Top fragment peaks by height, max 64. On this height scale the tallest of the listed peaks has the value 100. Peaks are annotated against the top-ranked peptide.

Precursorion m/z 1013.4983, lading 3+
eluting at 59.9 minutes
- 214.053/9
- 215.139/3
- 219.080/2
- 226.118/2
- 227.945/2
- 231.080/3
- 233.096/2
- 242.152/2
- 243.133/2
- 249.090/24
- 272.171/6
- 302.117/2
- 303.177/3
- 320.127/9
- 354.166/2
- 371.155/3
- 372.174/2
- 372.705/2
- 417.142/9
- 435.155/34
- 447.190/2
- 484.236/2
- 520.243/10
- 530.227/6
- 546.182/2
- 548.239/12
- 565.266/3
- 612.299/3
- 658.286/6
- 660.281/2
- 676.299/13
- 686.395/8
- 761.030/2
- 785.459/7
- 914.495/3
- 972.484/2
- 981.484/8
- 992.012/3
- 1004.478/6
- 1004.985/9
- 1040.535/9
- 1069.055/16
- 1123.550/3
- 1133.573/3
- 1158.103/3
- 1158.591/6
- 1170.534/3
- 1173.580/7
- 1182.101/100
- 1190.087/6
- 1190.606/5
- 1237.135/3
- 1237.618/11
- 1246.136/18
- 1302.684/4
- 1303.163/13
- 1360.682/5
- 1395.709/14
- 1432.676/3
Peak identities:
y2 +QR 303.177
y6 686.395
y7 +V 785.459
y8 +E 914.495
y18++ 992.012
y19++ +P 1040.535
y20++ +G 1069.055
y21++ +E 1133.573
y22++ +P 1182.101
y23++ +Q 1246.136
y24++ +I 1302.684
y26++ +AD 1395.709
b2 +TM(ox) 249.090
b3 +A 320.127
b4 +D 435.155
b5 +I 548.239
b6 +Q 676.299
b27++ 1432.676
y22-NH3++ 1173.580
y23-H2O++ 1237.135
y23-NH3++ 1237.618
b2-H2O 231.080
b3-H2O 302.117
b4-CH4SO 371.155
b4-H2O 417.142
b5-H2O 530.227
b6-CH4SO 612.299
b6-H2O 658.286
a5 520.243
internal M(ox)A 219.080
internal QP 226.118
internal IQ 242.152
internal M(ox)ADI 447.190
Top hit: TM(ox)ADIQPEGPPPRPAAMGQYEVGIVNQR
Certainty: 99%
Modifications: oxidation on M2
Intensity explained: 76%
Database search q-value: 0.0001
Protein match: Uncharacterized protein (MXAN_6084, Q1CZF4)
Residues: 56-83
Neutral mass: 3037.473 Da

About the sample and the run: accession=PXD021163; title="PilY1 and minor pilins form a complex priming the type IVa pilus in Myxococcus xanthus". The specimen is from Myxococcus xanthus DK 1622. Recorded for this sample: strain: DK1622 derivative. Protease: trypsin. Spectra were acquired on Q Exactive.